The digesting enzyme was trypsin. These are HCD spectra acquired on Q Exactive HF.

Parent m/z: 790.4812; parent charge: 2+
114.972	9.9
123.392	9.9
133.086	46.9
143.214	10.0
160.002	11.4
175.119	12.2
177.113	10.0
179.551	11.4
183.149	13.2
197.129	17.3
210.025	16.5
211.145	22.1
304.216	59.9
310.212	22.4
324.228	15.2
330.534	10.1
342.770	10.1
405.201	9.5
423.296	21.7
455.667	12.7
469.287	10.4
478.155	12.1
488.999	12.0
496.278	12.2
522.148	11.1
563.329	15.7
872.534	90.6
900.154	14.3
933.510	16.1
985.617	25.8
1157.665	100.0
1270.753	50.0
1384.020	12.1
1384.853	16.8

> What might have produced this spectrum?
VPILGDLPVIGALFR
Confidence: near certain, 99%
Other contenders: nothing close

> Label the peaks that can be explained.
175.119 [y(1)] | 563.329 [y(5)] | 872.534 [y(8)] | 985.617 [y(9)] | 1157.665 [y(11)] | 1270.753 [y(12)] | 197.129 [b(2)] | 310.212 [b(3)] | 423.296 [b(4)] | 183.149 [int PI-CO] | 211.145 [int PI] | 324.228 [int PIL] | 496.278 [int PILGD]

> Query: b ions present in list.
b2, b3 and b4.